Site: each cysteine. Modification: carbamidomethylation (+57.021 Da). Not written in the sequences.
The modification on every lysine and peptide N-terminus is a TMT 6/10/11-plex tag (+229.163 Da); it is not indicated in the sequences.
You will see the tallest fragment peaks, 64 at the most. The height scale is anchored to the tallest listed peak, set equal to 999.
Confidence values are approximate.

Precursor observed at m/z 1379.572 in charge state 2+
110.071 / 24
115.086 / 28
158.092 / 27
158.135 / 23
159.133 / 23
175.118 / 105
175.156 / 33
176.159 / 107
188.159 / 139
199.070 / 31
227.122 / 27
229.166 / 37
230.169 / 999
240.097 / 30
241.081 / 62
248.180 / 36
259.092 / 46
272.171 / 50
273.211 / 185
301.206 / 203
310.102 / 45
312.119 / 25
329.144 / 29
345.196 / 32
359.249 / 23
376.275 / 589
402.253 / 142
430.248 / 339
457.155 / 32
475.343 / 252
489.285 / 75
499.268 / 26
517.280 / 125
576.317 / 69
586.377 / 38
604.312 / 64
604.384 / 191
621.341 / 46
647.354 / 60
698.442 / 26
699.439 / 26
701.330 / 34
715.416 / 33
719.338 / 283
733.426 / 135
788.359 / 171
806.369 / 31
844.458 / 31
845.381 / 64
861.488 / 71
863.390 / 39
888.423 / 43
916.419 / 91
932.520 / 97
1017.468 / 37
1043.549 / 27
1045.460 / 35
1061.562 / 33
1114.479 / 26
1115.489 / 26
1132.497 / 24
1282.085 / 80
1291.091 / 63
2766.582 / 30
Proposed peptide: AESSDS[Phospho]GAES[Phospho]EEEEAQEEVK
Estimated confidence: confident
Modified residues: phosphorylation on S6 and phosphorylation on S10
Molecular formula: C99[13C]8H172N24[15N]2O54P2
Matched intensity: 76%
Bond coverage: 12 of 19
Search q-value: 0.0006
Species: Homo sapiens
Measured neutral mass: 2757.129 Da
Order not shown by the fragments: S6-E13
Assignments:
| m/z | ion |
|---|---|
| 230.169 | cleaved tag |
| 241.081 | int EE-H2O |
| 259.092 | int EE |
| 273.211 | a1 |
| 301.206 | b1 |
| 329.144 | int EAQ |
| 359.249 | y1-NH3 |
| 376.275 | y1 |
| 402.253 | a2 |
| 430.248 | b2 |
| 475.343 | y2 |
| 489.285 | a3 |
| 499.268 | b3-H2O |
| 517.280 | b3 |
| 576.317 | a4 |
| 586.377 | y3-H2O |
| 604.312 | b4 |
| 604.384 | y3 |
| 701.330 | b5-H2O |
| 715.416 | y4-H2O |
| 719.338 | b5 |
| 733.426 | y4 |
| 788.359 | b6-H3PO4 |
| 844.458 | y5-NH3 |
| 845.381 | b7-H3PO4 |
| 861.488 | y5 |
| 916.419 | b8-H3PO4 |
| 932.520 | y6 |
| 1043.549 | y7-H2O |
| 1045.460 | b9-H3PO4 |
| 1061.562 | y7 |

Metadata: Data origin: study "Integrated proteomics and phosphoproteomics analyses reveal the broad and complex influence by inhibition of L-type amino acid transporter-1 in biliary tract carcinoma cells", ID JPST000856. Organism of origin: Homo sapiens. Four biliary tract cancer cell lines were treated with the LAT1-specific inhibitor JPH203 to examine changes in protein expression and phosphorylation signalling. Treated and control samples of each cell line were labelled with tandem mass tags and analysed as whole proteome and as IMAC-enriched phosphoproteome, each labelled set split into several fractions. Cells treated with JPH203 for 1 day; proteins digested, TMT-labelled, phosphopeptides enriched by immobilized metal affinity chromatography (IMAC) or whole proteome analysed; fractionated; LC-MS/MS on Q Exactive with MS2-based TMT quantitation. Recorded for this sample: strain: KKU-100; material: biliary tract cancer cells; extract: IMAC phosphopeptide enrichment. The protease used was trypsin. Instrument: Q Exactive.